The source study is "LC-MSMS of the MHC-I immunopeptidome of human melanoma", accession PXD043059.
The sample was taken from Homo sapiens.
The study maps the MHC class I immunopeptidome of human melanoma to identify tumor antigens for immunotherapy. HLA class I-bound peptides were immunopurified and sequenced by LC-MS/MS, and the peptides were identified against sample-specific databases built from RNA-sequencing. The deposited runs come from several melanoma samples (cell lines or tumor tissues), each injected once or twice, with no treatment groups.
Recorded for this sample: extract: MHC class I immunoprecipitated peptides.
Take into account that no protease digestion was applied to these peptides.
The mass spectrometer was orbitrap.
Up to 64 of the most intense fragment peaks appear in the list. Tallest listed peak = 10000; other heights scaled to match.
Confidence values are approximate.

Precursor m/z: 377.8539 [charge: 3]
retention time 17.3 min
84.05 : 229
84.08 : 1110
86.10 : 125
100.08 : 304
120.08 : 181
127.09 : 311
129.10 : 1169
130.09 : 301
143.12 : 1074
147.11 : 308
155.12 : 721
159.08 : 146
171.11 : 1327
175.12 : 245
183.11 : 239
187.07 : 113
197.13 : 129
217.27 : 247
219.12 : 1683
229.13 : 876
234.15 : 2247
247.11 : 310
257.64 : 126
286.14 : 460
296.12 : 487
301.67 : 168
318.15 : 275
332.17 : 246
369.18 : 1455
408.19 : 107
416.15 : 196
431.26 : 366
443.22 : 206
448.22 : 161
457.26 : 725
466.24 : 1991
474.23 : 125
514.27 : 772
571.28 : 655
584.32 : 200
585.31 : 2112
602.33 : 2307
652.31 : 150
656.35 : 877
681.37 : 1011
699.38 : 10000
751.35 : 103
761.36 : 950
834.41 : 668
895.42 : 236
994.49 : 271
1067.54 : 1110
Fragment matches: imm. K-NH3 (84.08) | y1-H2O (129.10) | y1-NH3 (130.09) | internal VA-CO (143.12) | y1 (147.11) | internal AD-CO (159.08) | internal VA (171.11) | b2-CH4SO (183.11) | internal AD (187.07) | a2 (219.12) | y2 (234.15) | b2 (247.11) | y5++ (301.67) | b3 (318.15) | b4-CH4SO (369.18) | y8++ (443.22) | internal DPPR (466.24) | y5-H2O (584.32) | y5 (602.33) | y6-H2O (681.37) | y6 (699.38) | b8-CH4SO (834.41)
ID: M(+15.99)VADPPRDSK, probability 99%
Modified residues: oxidation on M1 | Formula: C46H78N14O17S | Cleavages seen: 6 of 9 | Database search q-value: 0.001 | Taxon: Homo sapiens